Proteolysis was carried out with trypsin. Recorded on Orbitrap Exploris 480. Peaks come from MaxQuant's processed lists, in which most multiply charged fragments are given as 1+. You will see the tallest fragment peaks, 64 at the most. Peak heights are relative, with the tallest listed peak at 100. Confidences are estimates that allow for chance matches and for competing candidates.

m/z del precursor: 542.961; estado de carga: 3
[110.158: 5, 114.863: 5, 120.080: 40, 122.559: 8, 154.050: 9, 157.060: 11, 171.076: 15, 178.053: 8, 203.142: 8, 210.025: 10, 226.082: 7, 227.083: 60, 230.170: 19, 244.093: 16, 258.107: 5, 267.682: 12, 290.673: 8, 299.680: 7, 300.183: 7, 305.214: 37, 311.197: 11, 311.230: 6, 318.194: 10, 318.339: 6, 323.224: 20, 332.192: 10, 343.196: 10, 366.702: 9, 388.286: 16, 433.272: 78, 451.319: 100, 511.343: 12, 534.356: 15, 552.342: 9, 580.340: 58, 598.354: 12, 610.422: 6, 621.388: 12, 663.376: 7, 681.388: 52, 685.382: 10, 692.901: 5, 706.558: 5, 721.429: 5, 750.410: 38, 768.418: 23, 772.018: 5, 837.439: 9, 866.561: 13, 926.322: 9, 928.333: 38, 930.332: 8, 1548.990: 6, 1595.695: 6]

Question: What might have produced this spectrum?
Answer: {"[TMTpro]-QFTSSSSM[Oxidation]K[TMTpro]": "very strong"}

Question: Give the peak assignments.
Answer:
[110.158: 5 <?>, 114.863: 5 <?>, 120.080: 40 <imm F>, 122.559: 8 <?>, 154.050: 9 <?>, 157.060: 11 <?>, 171.076: 15 <?>, 178.053: 8 <?>, 203.142: 8 <?>, 210.025: 10 <?>, 226.082: 7 <?>, 227.083: 60 <?>, 230.170: 19 <?>, 244.093: 16 <?>, 258.107: 5 <?>, 267.682: 12 <y2-CH4SO++>, 290.673: 8 <?>, 299.680: 7 <y2++>, 300.183: 7 <?>, 305.214: 37 <tag ion>, 311.197: 11 <y3-CH4SO++>, 311.230: 6 <?>, 318.194: 10 <?>, 318.339: 6 <?>, 323.224: 20 <?>, 332.192: 10 <?>, 343.196: 10 <y3++>, 366.702: 9 <?>, 388.286: 16 <?>, 433.272: 78 <b1+>, 451.319: 100 <y1+>, 511.343: 12 <?>, 534.356: 15 <y2-CH4SO+>, 552.342: 9 <a2+>, 580.340: 58 <b2+>, 598.354: 12 <y2+>, 610.422: 6 <?>, 621.388: 12 <y3-CH4SO+>, 663.376: 7 <b3-H2O+>, 681.388: 52 <b3+>, 685.382: 10 <y3+>, 692.901: 5 <?>, 706.558: 5 <?>, 721.429: 5 <?>, 750.410: 38 <b4-H2O+>, 768.418: 23 <b4+>, 772.018: 5 <?>, 837.439: 9 <b5-H2O+>, 866.561: 13 <?>, 926.322: 9 <?>, 928.333: 38 <?>, 930.332: 8 <?>, 1548.990: 6 <?>, 1595.695: 6 <?>]

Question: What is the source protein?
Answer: Keratin, type I cytoskeletal 14 (Krt14, Q6IFV1), residues 7 to 15 (shared; other genes: 3).

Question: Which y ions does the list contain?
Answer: y1, y2 and y3.